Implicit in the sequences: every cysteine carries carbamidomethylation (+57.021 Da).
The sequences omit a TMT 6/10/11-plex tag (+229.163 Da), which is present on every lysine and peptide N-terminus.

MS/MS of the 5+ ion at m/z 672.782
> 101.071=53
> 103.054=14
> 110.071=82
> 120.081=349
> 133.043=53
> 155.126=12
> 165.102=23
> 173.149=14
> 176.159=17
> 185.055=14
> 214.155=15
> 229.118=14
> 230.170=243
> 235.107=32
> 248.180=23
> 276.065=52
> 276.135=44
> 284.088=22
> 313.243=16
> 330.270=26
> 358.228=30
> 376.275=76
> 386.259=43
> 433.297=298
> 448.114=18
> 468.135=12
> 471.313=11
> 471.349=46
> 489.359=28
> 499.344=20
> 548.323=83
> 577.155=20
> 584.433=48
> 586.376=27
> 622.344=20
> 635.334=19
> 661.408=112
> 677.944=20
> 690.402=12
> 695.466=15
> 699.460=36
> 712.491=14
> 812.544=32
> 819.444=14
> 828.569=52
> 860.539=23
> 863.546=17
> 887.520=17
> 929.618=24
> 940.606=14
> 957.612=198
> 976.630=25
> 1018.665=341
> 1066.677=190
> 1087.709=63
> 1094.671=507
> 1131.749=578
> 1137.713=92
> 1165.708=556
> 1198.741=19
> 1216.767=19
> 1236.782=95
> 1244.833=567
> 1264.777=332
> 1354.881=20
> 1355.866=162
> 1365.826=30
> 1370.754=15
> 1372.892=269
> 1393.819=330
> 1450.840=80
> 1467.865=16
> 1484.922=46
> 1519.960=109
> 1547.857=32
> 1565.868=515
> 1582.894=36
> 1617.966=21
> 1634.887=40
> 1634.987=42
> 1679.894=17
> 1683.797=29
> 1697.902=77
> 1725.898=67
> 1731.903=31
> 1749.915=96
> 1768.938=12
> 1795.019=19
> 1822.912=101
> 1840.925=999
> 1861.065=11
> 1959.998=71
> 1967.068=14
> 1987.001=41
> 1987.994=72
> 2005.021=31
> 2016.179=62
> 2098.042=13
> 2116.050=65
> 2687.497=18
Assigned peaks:
Q immonium: 101.07
H immonium: 110.07
F immonium: 120.08
C(cam) immonium: 133.04
internal-VE: 229.12
cleaved tag: 230.17
internal-DC: 276.07
internal-FQ: 276.14
b1: 358.23
y1: 376.28
y2: 433.30
internal-GDCD: 448.11
b2: 471.31
internal-LK: 471.35
y3: 548.32
internal-LLK: 584.43
internal-KLD: 586.38
y4: 661.41
y8-H2O(2+): 677.94
internal-LKLD: 699.46
internal-QLLK: 712.49
b3: 828.57
a4: 929.62
b4: 957.61
y5: 1018.67
a5: 1066.68
b5: 1094.67
y6: 1131.75
a6: 1137.71
b6: 1165.71
a7: 1236.78
y7: 1244.83
b7: 1264.78
y8-H2O: 1354.88
y8-NH3: 1355.87
a8: 1365.83
y8: 1372.89
b8: 1393.82
b9: 1450.84
y9: 1519.96
b10-H2O: 1547.86
b10: 1565.87
y10-NH3: 1617.97
y10: 1634.99
a11: 1697.90
b11: 1725.90
y11: 1795.02
b12-H2O: 1822.91
b12: 1840.93
a13: 1960.00
y13: 1967.07
b13: 1987.99
b14-H2O: 2098.04
b14: 2116.05
Sequence: QLKEHAVEGDCDFQLLKLDGK - 99%
Calculated mass: 3358.8730 Da
Explained intensity: 88%
Observed mass: 3358.874 Da

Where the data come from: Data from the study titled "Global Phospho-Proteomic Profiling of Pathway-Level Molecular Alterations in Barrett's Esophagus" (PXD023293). In terms of species, the sample is from Homo sapiens. Enzyme: trypsin. The instrument used was Q Exactive HF-X. Peaks come from MaxQuant's processed lists, in which most multiply charged fragments are given as 1+.